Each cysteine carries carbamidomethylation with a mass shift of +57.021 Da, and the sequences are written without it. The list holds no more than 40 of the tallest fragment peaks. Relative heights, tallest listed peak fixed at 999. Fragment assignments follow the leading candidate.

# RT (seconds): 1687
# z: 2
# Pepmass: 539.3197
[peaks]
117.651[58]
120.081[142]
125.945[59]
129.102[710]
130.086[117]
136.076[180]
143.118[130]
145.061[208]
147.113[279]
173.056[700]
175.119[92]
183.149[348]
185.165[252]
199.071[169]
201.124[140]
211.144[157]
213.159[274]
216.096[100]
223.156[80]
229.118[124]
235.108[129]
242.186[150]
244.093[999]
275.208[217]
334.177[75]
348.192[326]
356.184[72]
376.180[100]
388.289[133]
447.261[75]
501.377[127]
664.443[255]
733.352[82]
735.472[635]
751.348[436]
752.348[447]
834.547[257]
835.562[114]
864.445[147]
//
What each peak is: 147.113 y1 +K, 275.208 y2 +K, 388.289 y3 +L, 501.377 y4 +L, 664.443 y5 +Y, 735.472 y6 +A, 834.547 y7 +V, 173.056 b2 +DG, 244.093 b3 +A, 129.102 y1-H2O, 130.086 y1-NH3, 145.061 a2, 216.096 a3, 235.108 int. AY, 242.186 int. LK, 334.177 int. VAY, 348.192 int. AYL, 447.261 int. VAYL, 136.076 immonium Y
First choice: DGAVAYLLKK (confidence 99%)
PTMs: none; Chemical formula: C50H84N12O14; Calculated monoisotopic mass: 1076.6230 Da; Precursor mass error: +1.7 ppm; Backbone bonds with an ion: 8 of 9; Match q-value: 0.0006

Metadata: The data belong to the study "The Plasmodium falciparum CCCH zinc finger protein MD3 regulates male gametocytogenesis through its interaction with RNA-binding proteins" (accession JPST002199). The proteins underwent trypsin digestion. Fragmentation was carried out by HCD.